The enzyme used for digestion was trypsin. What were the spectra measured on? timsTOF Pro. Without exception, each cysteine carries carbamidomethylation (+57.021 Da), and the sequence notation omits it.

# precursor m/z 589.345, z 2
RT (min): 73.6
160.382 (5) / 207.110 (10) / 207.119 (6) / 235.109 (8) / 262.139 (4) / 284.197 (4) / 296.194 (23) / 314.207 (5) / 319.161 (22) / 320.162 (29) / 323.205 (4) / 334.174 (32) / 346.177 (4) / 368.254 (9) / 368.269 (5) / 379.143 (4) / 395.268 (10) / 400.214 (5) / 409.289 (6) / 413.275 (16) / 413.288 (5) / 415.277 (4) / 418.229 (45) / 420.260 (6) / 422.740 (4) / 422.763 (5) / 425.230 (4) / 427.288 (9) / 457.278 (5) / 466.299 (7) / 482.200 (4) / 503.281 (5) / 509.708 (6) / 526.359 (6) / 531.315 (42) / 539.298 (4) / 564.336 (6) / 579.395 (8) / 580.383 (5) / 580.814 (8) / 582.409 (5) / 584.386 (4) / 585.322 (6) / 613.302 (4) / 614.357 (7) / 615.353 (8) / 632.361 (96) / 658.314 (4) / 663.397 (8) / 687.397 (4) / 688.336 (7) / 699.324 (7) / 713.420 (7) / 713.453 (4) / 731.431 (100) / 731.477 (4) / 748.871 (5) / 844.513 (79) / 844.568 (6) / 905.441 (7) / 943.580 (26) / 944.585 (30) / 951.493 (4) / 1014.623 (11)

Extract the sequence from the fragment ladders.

The 2+ precursor at m/z 589.345 corresponds to a neutral mass of 1176.675 Da.

With water plus a proton (19.018) as the starting point, the y ladder from the C-terminus reads:
y2 262.139: +243.121 = possibly D + K, or R + S
y3 319.161: +57.022 = G
y4 418.229: +99.068 = V
y5 531.315: +113.086 = L/I
y6 632.361: +101.046 = T
y7 731.431: +99.070 = V
y8 844.513: +113.082 = L/I
y9 943.580: +99.067 = V
y10 1014.623: +71.043 = A
From the last y ion up to MH+: 163.06 = Y

Here is the b series, read from the N-terminus and starting from a proton (1.007):
b2 235.109: +234.102 = possibly A + Y, or F + S, or H + P
b3 334.174: +99.065 = V

From these steps alone: YAVLVTLVG[243.121 Da]. L is written for L/I.

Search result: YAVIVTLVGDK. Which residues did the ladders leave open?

Gap 243.121 -> DK (243.122)
The whole peptide comes to 1176.675 Da, against 1176.675 measured.

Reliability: high, 99%
Ion assignments: y7 731.431; y6 632.361; y8 844.513; y4 418.229; y5 531.315; b3 334.174; y9+i 944.585; y9 943.580; int. IVT-18 296.194; y3 319.161; int. VIVT 413.275; y10 1014.623; a2 207.110; int. IVTL 427.288; b2 235.109; y6-18 614.357; y7-18 713.420; int. IVT 314.207; y8^2 422.763; y4-18 400.214; y2 262.139; int. AVI 284.197